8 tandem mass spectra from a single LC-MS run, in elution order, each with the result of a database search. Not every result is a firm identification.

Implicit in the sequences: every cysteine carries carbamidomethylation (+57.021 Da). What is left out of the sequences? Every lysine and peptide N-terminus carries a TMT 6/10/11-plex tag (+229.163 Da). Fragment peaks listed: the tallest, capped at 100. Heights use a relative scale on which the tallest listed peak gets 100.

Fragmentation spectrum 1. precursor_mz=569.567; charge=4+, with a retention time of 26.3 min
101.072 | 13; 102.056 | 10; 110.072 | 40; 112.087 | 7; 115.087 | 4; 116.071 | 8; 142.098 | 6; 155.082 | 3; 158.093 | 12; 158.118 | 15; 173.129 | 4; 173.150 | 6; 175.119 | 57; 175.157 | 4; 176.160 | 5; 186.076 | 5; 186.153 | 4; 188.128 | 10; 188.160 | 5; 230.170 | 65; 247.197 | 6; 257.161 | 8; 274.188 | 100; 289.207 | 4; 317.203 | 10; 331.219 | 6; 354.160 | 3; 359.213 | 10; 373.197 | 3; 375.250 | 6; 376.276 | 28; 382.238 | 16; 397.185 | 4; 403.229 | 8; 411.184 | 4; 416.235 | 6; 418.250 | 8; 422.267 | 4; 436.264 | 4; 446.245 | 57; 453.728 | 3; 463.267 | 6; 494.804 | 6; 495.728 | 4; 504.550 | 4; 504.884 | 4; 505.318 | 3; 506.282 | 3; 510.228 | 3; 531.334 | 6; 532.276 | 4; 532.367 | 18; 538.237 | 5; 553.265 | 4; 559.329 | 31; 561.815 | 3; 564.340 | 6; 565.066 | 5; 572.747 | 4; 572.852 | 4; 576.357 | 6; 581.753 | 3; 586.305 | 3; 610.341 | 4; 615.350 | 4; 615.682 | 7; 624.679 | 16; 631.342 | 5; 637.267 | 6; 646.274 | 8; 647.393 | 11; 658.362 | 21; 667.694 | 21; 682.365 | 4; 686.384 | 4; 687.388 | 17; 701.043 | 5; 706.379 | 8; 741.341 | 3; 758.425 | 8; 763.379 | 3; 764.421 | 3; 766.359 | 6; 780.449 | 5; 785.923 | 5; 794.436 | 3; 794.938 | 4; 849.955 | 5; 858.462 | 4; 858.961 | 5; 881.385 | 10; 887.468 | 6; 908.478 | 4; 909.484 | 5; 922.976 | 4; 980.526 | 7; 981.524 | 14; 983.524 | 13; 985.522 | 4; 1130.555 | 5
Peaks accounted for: 175.12 -> y1 +R, 274.19 -> y2 +V, 403.23 -> y3 +E, 532.28 -> y4 +E, 631.34 -> y5 +V, 494.80 -> y6++ +K, 572.85 -> y7++ +R, 382.24 -> y7+++, 463.27 -> y9+++ +QD, 506.28 -> y10+++ +E, 794.44 -> y11++ +A, 858.46 -> y12++ +Q, 610.34 -> y13+++ +I, 317.20 -> b1 +S, 446.25 -> b2 +E, 559.33 -> b3 +I, 687.39 -> b4 +Q, 758.43 -> b5 +A, 887.47 -> b6 +E, 1130.56 -> b8 +QD, 624.68 -> b12+++, 667.69 -> b13+++ +E, 158.09 -> y1-NH3, 257.16 -> y2-NH3, 564.34 -> y7-NH3++, 785.92 -> y11-NH3++, 849.96 -> y12-NH3++, 289.21 -> a1, 418.25 -> a2, 531.33 -> a3, 565.07 -> precursor-NH3++++, 101.07 -> imm Q, 102.06 -> imm E, 112.09 -> imm R-NH3, 230.17 -> tag ion, 794.94 -> y11++ 13C, 858.96 -> y12++ 13C
Call: SEIQAEQDRKVEEVR with an M+1 precursor
Est. probability: 99%
Intensity explained: 56%; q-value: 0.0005

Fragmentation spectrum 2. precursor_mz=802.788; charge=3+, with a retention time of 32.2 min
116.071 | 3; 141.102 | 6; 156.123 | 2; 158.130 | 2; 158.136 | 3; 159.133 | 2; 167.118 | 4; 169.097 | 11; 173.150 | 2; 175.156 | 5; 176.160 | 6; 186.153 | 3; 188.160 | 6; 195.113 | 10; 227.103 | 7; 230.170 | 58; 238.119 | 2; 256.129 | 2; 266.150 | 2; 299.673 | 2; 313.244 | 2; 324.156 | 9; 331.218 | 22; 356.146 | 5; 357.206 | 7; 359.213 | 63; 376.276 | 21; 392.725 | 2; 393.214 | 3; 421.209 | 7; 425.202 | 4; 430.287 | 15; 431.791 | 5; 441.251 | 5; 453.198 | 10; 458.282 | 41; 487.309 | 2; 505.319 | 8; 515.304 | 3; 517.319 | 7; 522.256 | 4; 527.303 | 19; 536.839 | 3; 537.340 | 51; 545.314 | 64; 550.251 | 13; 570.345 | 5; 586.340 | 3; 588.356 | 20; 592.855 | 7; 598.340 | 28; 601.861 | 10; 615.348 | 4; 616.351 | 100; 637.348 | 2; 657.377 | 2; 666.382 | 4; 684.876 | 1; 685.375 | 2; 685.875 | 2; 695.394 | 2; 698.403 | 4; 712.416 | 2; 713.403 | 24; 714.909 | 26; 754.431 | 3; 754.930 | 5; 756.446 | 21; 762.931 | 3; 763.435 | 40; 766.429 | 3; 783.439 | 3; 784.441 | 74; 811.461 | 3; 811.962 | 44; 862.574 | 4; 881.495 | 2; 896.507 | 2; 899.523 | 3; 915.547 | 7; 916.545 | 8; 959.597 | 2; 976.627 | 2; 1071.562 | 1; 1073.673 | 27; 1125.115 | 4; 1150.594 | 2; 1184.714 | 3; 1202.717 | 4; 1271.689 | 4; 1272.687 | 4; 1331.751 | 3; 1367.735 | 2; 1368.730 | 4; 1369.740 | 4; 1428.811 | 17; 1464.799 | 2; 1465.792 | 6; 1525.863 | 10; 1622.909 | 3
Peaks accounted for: 376.28 -> y1 +K, 505.32 -> y2 +E, 862.57 -> y3 +K, 431.79 -> y3++, 976.63 -> y4 +N, 1073.67 -> y5 +P, 537.34 -> y5++, 1202.72 -> y6 +E, 601.86 -> y6++, 1331.75 -> y7 +E, 666.38 -> y7++, 1428.81 -> y8 +P, 714.91 -> y8++, 1525.86 -> y9 +P, 763.44 -> y9++, 1622.91 -> y10 +P, 811.96 -> y10++, 359.21 -> b1 +E, 458.28 -> b2 +V, 545.31 -> b3 +S, 616.35 -> b4 +A, 713.40 -> b5 +P, 784.44 -> b6 +A, 881.50 -> b7 +P, 487.31 -> y2-H2O, 959.60 -> y4-NH3, 1184.71 -> y6-H2O, 592.86 -> y6-H2O++, 657.38 -> y7-H2O++, 754.43 -> y9-H2O++, 527.30 -> b3-H2O, 598.34 -> b4-H2O, 695.39 -> b5-H2O, 766.43 -> b6-H2O, 331.22 -> a1, 430.29 -> a2, 517.32 -> a3, 588.36 -> a4, 756.45 -> a6, 141.10 -> int(AP-CO), 167.12 -> int(PP-CO), 169.10 -> int(AP), 195.11 -> int(PP), 227.10 -> int(PE), 238.12 -> int(SAP-H2O), 256.13 -> int(SAP), 266.15 -> int(PAP), 324.16 -> int(PPE), 356.15 -> int(PEE), 421.21 -> int(PPPE), 453.20 -> int(PPEE), 550.25 -> int(PPPEE), 698.40 -> int(EPNK), 230.17 -> tag ion, 754.93 -> y9-H2O++ 13C
Call: EVSAPAPPPEEPNKEK
Est. probability: 99%
Intensity explained: 87%; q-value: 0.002

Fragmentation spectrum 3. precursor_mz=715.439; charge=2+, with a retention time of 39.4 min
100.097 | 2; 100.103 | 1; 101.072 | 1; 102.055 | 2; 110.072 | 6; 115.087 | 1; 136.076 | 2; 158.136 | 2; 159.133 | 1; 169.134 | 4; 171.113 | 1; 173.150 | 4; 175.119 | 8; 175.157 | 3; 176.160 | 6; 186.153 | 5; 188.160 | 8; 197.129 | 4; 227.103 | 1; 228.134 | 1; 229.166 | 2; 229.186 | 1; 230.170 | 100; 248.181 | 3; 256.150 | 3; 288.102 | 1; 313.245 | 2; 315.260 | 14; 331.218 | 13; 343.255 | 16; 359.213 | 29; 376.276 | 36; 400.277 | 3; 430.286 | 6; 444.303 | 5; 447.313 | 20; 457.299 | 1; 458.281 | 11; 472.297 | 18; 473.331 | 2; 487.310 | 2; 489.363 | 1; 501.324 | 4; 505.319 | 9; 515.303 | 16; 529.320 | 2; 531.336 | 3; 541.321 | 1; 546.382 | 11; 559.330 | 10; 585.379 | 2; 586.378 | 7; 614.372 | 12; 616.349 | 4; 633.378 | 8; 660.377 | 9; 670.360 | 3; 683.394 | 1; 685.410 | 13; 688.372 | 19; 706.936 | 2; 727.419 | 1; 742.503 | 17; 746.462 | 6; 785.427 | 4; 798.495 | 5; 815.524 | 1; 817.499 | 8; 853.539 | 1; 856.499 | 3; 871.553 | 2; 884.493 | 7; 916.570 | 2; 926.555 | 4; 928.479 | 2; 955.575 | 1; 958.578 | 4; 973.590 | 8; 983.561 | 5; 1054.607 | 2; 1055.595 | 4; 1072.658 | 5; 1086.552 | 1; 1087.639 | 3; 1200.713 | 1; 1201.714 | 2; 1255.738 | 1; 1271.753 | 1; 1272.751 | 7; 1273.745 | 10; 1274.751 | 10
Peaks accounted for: 376.28 -> y1 +K, 447.31 -> y2 +A, 546.38 -> y3 +V, 742.50 -> y5 +PV, 871.55 -> y6 +E, 958.58 -> y7 +S, 343.26 -> b1 +L, 472.30 -> b2 +E, 559.33 -> b3 +S, 688.37 -> b4 +E, 785.43 -> b5 +P, 884.49 -> b6 +V, 983.56 -> b7 +V, 1054.61 -> b8 +A, 430.29 -> y2-NH3, 853.54 -> y6-H2O, 541.32 -> b3-H2O, 670.36 -> b4-H2O, 315.26 -> a1, 444.30 -> a2, 531.34 -> a3, 660.38 -> a4, 856.50 -> a6, 102.06 -> imm E, 230.17 -> tag ion
Call: LESEPVVAK
Est. probability: 99%
Intensity explained: 52%; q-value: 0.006

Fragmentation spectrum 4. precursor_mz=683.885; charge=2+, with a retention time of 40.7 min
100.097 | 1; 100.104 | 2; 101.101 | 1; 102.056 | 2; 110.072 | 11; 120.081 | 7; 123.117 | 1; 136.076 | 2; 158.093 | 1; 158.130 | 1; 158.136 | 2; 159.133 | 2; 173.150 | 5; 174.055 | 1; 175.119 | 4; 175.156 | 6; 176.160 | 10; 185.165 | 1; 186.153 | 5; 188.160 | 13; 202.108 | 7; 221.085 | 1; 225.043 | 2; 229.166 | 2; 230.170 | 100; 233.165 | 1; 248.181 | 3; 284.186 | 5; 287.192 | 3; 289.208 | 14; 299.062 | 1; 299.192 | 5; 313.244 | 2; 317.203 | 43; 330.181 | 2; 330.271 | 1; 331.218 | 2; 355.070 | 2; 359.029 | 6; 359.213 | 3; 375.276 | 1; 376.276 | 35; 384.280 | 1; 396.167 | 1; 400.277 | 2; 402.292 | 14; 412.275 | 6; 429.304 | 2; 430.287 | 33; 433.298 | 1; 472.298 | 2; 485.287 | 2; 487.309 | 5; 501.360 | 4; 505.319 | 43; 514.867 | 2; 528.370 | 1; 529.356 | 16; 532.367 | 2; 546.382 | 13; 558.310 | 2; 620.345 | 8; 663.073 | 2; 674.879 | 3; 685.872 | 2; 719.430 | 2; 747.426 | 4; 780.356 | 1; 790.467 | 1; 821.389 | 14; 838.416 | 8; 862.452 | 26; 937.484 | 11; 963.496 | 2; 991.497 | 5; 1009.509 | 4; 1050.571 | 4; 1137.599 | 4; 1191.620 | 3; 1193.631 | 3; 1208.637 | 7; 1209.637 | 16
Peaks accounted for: 376.28 -> y1 +K, 505.32 -> y2 +E, 620.35 -> y3 +D, 838.42 -> y4 +W(diox), 937.48 -> y5 +V, 1050.57 -> y6 +I, 317.20 -> b1 +S, 430.29 -> b2 +I, 529.36 -> b3 +V, 747.43 -> b4 +W(diox), 862.45 -> b5 +D, 991.50 -> b6 +E, 487.31 -> y2-H2O, 821.39 -> y4-NH3, 412.28 -> b2-H2O, 289.21 -> a1, 402.29 -> a2, 501.36 -> a3, 719.43 -> a4, 963.50 -> a6, 674.88 -> precursor-H2O++, 102.06 -> imm E, 230.17 -> tag ion
Call: SIVW(diox)DEK
Est. probability: 90%
Intensity explained: 66%; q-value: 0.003

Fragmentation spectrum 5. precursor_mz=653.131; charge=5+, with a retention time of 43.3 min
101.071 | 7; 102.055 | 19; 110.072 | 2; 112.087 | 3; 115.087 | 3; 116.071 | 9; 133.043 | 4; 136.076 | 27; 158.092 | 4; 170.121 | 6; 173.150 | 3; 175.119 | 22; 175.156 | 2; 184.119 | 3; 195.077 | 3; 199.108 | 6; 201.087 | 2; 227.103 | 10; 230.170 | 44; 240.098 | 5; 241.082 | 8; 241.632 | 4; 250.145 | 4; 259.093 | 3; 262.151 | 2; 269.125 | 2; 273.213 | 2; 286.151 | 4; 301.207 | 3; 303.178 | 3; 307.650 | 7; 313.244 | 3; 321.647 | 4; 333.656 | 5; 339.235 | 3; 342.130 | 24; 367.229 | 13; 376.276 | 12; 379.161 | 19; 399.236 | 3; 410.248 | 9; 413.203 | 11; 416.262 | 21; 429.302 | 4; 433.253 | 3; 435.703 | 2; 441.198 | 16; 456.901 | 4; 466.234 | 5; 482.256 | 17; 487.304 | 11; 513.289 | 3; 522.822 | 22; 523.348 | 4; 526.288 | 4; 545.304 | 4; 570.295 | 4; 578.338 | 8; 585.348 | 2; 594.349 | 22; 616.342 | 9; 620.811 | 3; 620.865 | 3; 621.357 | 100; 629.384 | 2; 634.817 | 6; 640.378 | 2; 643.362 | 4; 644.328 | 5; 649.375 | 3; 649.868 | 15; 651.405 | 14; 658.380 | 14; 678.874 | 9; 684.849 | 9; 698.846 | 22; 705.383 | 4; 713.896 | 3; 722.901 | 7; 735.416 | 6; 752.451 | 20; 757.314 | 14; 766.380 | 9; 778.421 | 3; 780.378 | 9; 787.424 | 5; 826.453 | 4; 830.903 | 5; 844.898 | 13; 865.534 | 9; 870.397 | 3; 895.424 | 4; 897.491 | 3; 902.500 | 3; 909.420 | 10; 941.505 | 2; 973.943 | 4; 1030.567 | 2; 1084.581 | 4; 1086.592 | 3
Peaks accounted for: 175.12 -> y1 +R, 303.18 -> y2 +Q, 416.26 -> y3 +L, 545.30 -> y4 +E, 616.34 -> y5 +A, 487.30 -> y6++ +K, 522.82 -> y7++ +A, 594.35 -> y8++ +E(me), 658.38 -> y9++ +Q, 722.90 -> y10++ +E, 787.42 -> y11++ +E, 367.23 -> b1 +H, 184.12 -> b1++, 482.26 -> b2 +D, 241.63 -> b2++, 321.65 -> b3++ +C, 757.31 -> b4 +D, 379.16 -> b4++, 870.40 -> b5 +L, 435.70 -> b5++, 570.30 -> b7++ +LR, 634.82 -> b8++ +E, 698.85 -> b9++ +Q, 466.23 -> b9+++, 780.38 -> b10++ +Y, 844.90 -> b11++ +E, 909.42 -> b12++ +E, 973.94 -> b13++ +E, 158.09 -> y1-NH3, 286.15 -> y2-NH3, 399.24 -> y3-NH3, 585.35 -> y8-H2O++, 649.38 -> y9-H2O++, 649.87 -> y9-NH3++, 713.90 -> y10-H2O++, 778.42 -> y11-H2O++, 339.24 -> a1, 201.09 -> int(AE), 241.08 -> int(EE-H2O), 259.09 -> int(EE), 429.30 -> int(AK), 629.38 -> int(AKAE), 101.07 -> imm Q, 102.06 -> imm E, 110.07 -> imm H, 112.09 -> imm R-NH3, 133.04 -> imm C(cam), 136.08 -> imm Y, 230.17 -> tag ion
Call: HDCDLLREQYEEEQE(me)AKAELQR
Est. probability: 85%
Intensity explained: 53%; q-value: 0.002

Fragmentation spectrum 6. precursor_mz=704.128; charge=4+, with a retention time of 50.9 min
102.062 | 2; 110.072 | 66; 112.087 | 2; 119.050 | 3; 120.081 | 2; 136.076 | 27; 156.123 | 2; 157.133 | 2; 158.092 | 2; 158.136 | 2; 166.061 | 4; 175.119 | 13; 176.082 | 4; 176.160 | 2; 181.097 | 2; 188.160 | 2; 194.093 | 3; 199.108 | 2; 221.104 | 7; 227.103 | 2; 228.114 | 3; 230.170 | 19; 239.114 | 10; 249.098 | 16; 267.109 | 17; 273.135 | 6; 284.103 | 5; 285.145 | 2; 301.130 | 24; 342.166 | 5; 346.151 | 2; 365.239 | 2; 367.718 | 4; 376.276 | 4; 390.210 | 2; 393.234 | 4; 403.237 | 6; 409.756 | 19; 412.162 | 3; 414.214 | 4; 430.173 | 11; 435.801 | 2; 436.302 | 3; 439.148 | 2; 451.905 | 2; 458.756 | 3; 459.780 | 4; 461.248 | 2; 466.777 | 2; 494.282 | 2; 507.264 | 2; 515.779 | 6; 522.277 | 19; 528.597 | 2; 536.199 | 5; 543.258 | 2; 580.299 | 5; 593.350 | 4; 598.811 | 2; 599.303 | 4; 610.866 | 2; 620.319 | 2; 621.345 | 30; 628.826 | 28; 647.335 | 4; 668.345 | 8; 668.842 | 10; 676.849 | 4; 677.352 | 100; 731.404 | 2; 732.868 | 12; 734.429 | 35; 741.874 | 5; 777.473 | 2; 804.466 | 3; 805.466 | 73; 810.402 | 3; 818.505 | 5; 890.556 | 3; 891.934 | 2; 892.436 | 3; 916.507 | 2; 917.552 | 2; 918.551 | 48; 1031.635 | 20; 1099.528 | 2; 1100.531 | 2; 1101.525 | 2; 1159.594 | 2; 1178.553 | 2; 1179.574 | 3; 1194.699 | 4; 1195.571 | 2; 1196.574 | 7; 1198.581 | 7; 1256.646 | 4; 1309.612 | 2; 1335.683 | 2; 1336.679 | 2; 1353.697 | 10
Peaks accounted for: 175.12 -> y1 +R, 390.21 -> y3 +SQ, 461.25 -> y4 +A, 818.51 -> y5 +K, 409.76 -> y5++, 515.78 -> y7++ +D(-h2o)D, 1159.59 -> y8 +E, 580.30 -> y8++, 1256.65 -> y9 +P, 628.83 -> y9++, 1353.70 -> y10 +P, 677.35 -> y10++, 451.91 -> y10+++, 741.87 -> y11++ +E, 810.40 -> y12++ +H, 891.93 -> y13++ +Y, 393.23 -> b1 +Y, 522.28 -> b2 +E, 621.35 -> b3 +V, 734.43 -> b4 +L, 805.47 -> b5 +A, 918.55 -> b6 +L, 1031.64 -> b7 +L, 1194.70 -> b8 +Y, 158.09 -> y1-NH3, 916.51 -> y6-NH3, 458.76 -> y6-NH3++, 507.26 -> y7-NH3++, 1335.68 -> y10-H2O, 1336.68 -> y10-NH3, 668.35 -> y10-H2O++, 668.84 -> y10-NH3++, 732.87 -> y11-H2O++, 365.24 -> a1, 494.28 -> a2, 593.35 -> a3, 777.47 -> a5, 890.56 -> a6, 199.11 -> int(EP-CO), 227.10 -> int(EP), 239.11 -> int(HE-CO), 249.10 -> int(HE-H2O), 267.11 -> int(HE), 273.14 -> int(YH-CO), 301.13 -> int(YH), 412.16 -> int(YHE-H2O), 414.21 -> int(LYH), 430.17 -> int(YHE), 439.15 -> int(PED(-h2o)D), 536.20 -> int(PPED(-h2o)D), 543.26 -> int(LYHE), 110.07 -> imm H, 112.09 -> imm R-NH3, 136.08 -> imm Y, 230.17 -> tag ion, 892.44 -> y13++ 13C
Call: YEVLALLYHEPPED(-h2o)DKASQR
Est. probability: 80%
Close rivals: YEVLALLYHEPPEDD(-h2o)KASQR [10%]
Positional isomers that this scan does not fully resolve.

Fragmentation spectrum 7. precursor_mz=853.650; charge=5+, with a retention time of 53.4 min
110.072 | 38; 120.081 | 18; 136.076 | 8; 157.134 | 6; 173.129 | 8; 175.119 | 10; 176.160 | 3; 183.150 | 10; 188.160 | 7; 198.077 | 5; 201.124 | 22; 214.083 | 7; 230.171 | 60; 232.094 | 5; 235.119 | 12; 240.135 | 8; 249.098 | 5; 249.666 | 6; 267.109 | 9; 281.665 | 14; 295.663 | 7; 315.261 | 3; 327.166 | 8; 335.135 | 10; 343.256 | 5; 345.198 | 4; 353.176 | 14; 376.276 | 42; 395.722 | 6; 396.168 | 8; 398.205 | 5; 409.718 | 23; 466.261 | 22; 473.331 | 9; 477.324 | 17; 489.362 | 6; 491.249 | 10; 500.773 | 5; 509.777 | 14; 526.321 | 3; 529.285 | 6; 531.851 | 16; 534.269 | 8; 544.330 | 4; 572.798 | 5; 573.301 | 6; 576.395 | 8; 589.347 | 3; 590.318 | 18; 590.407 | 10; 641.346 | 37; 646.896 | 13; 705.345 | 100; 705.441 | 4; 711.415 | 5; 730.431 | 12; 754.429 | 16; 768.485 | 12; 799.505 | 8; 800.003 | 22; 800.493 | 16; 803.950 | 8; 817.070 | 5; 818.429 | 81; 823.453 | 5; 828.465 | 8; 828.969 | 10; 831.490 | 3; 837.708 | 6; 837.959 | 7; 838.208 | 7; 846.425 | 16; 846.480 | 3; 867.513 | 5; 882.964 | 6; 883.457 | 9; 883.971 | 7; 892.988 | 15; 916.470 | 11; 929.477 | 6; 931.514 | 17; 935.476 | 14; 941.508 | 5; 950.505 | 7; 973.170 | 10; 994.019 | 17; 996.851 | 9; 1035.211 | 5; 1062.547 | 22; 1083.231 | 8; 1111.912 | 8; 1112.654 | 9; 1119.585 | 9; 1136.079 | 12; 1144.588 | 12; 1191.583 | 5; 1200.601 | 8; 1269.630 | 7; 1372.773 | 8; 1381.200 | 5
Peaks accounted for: 376.28 -> y1 +K, 477.32 -> y2 +T, 576.40 -> y3 +V, 705.44 -> y4 +E, 531.85 -> y5++ +K, 646.90 -> y7++ +TE, 711.42 -> y8++ +E, 828.47 -> y10++ +FS, 892.99 -> y11++ +E, 950.51 -> y12++ +D, 994.02 -> y13++ +S, 1062.55 -> y14++ +H, 1136.08 -> y15++ +F, 1200.60 -> y16++ +E, 846.43 -> y17+++ +H, 916.47 -> y19+++ +PI, 935.48 -> y20+++ +G, 973.17 -> y21+++ +L, 996.85 -> y22+++ +A, 491.25 -> b3 +GM(ox)G, 590.32 -> b4 +V, 705.35 -> b5 +D, 818.43 -> b6 +I, 931.51 -> b7 +I, 526.32 -> b4-CH4SO, 641.35 -> b5-CH4SO, 754.43 -> b6-CH4SO, 867.51 -> b7-CH4SO, 1144.59 -> b10-H2O, 173.13 -> int(IS-CO), 201.12 -> int(IS), 214.08 -> int(SGS-H2O), 232.09 -> int(SGS), 249.10 -> int(HE-H2O), 267.11 -> int(HE), 110.07 -> imm H, 120.08 -> imm F, 230.17 -> tag ion, 828.97 -> y10++ 13C
Call: GM(ox)GVDIISGSLALGPIHEFHSDEFSETEKEVTK with an M+1 precursor
Est. probability: 99%
Intensity explained: 60%; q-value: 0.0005

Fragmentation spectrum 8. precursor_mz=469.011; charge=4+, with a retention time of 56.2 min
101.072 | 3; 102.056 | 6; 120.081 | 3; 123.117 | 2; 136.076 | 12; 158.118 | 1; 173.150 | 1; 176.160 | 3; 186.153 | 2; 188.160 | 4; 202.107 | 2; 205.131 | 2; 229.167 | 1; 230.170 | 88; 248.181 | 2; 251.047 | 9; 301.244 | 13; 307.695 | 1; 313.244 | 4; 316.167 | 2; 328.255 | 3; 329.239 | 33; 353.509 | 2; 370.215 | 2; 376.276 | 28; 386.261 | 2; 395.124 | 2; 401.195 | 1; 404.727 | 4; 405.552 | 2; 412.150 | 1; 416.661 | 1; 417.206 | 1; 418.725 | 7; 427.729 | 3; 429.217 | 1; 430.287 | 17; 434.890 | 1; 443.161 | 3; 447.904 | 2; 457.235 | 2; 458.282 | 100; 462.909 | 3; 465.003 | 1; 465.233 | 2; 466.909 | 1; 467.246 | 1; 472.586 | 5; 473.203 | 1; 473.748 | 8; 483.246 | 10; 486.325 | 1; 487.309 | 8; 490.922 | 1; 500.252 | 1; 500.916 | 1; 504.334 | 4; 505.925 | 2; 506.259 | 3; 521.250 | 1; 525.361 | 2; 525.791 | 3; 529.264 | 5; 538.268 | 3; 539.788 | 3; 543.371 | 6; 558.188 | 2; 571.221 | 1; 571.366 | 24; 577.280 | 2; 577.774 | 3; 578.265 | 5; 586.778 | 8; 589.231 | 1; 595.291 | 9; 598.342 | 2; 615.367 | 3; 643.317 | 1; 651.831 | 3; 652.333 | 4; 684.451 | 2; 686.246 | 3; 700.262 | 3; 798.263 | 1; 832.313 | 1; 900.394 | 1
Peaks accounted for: nothing assigned
Call: unidentified

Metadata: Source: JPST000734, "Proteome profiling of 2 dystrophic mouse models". The sample was prepared from Mus musculus. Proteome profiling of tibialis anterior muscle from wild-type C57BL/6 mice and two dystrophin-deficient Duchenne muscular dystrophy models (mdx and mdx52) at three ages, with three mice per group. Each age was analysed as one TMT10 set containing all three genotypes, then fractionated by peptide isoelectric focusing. The sample: strain: C57BL/6 background; material: tibialis anterior muscle; health: mixed: healthy and Duchenne muscular dystrophy models; time: 16 weeks of age; multiplexed genotypes: wild type, mdx, mdx52 (3 mice each); fraction: IEF fraction 49. The peptides come from proteins digested with trypsin. Fragmentation: HCD; instrument: Q Exactive.